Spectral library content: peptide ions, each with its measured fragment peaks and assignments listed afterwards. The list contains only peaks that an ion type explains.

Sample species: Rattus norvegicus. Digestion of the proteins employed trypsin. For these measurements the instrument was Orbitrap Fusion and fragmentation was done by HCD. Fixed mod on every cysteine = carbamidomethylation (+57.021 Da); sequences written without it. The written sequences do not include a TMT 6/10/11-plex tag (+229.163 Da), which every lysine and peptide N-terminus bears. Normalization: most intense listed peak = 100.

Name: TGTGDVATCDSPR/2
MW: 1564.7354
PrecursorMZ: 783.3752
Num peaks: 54
133.04 2 C(cam) immonium
157.10 4 int SP-CO
158.09 11 y1-NH3+
175.12 35 y1+
185.09 2 int SP
230.17 51 whole tag
255.15 47 y2-NH3+
262.09 5 int TC
272.17 27 y2+
274.10 3 int TGD
276.06 7 int CD
303.22 15 a1+
331.13 5 int GTGD
331.22 16 b1+
341.19 7 y3-H2O+
342.18 11 y3-NH3+
345.09 3 int CDS-H2O
359.20 100 y3+
360.24 2 a2+
363.10 6 int CDS
377.11 6 int TCD
388.24 11 b2+
448.15 2 int ATCD
457.20 3 y4-NH3+
461.29 8 a3+
464.14 3 int TCDS
474.23 6 y4+
489.29 10 b3+
546.31 6 b4+
617.24 3 y5-NH3+
634.26 5 y5+
643.33 4 b5-H2O+
661.34 100 b5+
718.28 3 y6-NH3+
732.41 6 a6+
735.31 6 y6+
760.40 32 b6+
774.37 4 p-H2O++
803.45 4 a7+
806.35 9 y7+
831.44 26 b7+
904.49 3 a8+
905.41 46 y8+
914.48 7 b8-H2O+
932.49 9 b8+
1003.42 3 y9-NH3+
1020.44 3 y9+
1077.46 8 y10+
1178.51 3 y11+
1189.53 2 b10-H2O+
1207.55 19 b10+
1235.53 13 y12+
1266.58 2 a11+
1294.58 3 b11+
Match confidence: very high

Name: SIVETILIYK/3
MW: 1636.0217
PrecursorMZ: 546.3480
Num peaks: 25
136.08 5 Y immonium
199.18 10 int IL-CO
227.18 1 int IL
230.17 20 whole tag
289.21 1 a1+
317.20 7 b1+
359.25 1 y1-NH3+
376.28 49 y1+
402.29 4 a2+
412.28 2 b2-H2O+
430.29 17 b2+
501.36 3 a3+
529.36 27 b3+
539.34 100 y2+
630.40 4 a4+
652.42 39 y3+
658.40 47 b4+
731.45 7 a5+
741.44 45 b5-H2O+
759.45 73 b5+
765.51 17 y4+
844.53 4 a6+
854.52 16 b6-H2O+
872.53 24 b6+
985.61 9 b7+
Match confidence: very high

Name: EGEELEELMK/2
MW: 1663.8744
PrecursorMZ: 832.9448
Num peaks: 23
230.17 100 whole tag
331.22 17 a1+
359.21 24 b1+
372.18 5 int EEL
376.28 19 y1+
388.24 4 a2+
416.23 8 b2+
507.32 13 y2+
517.28 10 a3+
545.28 23 b3+
620.40 8 y3+
646.32 18 a4+
674.32 34 b4+
749.44 7 y4+
759.41 5 a5+
787.40 12 b5+
878.48 4 y5+
888.45 6 a6+
916.45 22 b6+
1017.49 8 a7+
1045.49 25 b7+
1130.58 4 a8+
1158.57 8 b8+
Match confidence: very high

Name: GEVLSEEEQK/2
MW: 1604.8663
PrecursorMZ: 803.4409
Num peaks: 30
217.08 4 int SE
230.17 100 whole tag
259.20 5 a1+
287.19 18 b1+
376.28 26 y1+
388.24 37 a2+
416.23 79 b2+
487.31 37 a3+
504.34 18 y2+
515.30 54 b3+
600.39 4 a4+
628.39 31 b4+
633.38 12 y3+
687.42 6 a5+
697.41 10 b5-H2O+
715.42 20 b5+
762.42 6 y4+
794.44 7 p-H2O++
816.47 8 a6+
826.45 5 b6-H2O+
844.46 17 b6+
891.46 5 y5+
945.51 7 a7+
973.50 20 b7+
978.50 17 y6+
1074.55 5 y7-NH3+
1091.58 9 y7+
1102.55 12 b8+
1202.61 3 a9+
1230.60 5 b9+
Match confidence: very high

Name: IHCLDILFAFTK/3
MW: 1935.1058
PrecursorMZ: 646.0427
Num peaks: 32
120.08 13 F immonium
133.04 3 C(cam) immonium
230.17 13 whole tag
240.66 2 b2++
246.13 2 int CL-CO
274.12 2 int CL
315.26 3 a1+
320.68 20 b3++
343.25 9 b1+
376.28 15 y1+
377.22 5 b4++
389.15 5 int CLD
434.73 100 b5++
452.32 2 a2+
477.32 15 y2+
480.31 17 b2+
491.27 8 b6++
526.21 3 int HCLD
547.82 1 b7++
606.38 1 y3-H2O+
612.35 2 a3+
624.39 16 y3+
640.34 6 b3+
677.42 2 y4-H2O+
695.43 13 y4+
753.43 2 b4+
842.50 8 y5+
868.46 21 b5+
953.54 2 a6+
955.58 2 y6+
981.54 4 b6+
1094.62 2 b7+
Match confidence: very high